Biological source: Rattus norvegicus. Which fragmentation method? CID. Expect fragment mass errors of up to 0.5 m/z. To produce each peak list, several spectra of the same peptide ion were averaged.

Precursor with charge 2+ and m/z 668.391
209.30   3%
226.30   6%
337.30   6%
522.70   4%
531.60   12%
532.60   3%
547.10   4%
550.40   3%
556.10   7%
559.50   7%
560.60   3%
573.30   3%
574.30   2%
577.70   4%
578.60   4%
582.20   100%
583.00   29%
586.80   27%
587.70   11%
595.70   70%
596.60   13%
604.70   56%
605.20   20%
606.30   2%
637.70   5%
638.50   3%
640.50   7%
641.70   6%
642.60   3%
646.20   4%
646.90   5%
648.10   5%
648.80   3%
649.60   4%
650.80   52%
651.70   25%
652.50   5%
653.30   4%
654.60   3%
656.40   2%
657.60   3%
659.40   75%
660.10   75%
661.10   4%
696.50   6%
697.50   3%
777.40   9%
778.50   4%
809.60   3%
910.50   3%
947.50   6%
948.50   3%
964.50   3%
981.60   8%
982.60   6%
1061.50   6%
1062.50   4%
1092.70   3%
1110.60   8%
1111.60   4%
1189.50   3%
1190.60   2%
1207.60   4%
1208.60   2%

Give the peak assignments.
y5 (559.50) | y6 (696.50) | y7 (809.60) | y8 (910.50) | y9 (981.60) | y10 (1110.60) | y11 (1207.60) | y11(2+) (604.70) | b2 (226.30) | b6 (640.50) | b7 (777.40) | b9 (947.50) | b10 (1061.50) | b10(2+) (531.60) | y9-NH3 (964.50) | y10-H2O (1092.70) | b3-H2O (337.30) | b11-NH3(2+) or b11-H2O(2+) (586.80) | b11(2+) or y11-H2O(2+) (595.70) | parent-H2O(2+) (659.40) | y5 isotope (560.60) | y6 isotope (697.50) | b7 isotope (778.50) | b9 isotope (948.50) | y9 isotope (982.60) | b10 isotope (1062.50) | y10 isotope (1111.60) | y11 isotope (1208.60)

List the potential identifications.
KPEATLHGLNKK
ID confidence: very strong
Alternative assignments: nothing close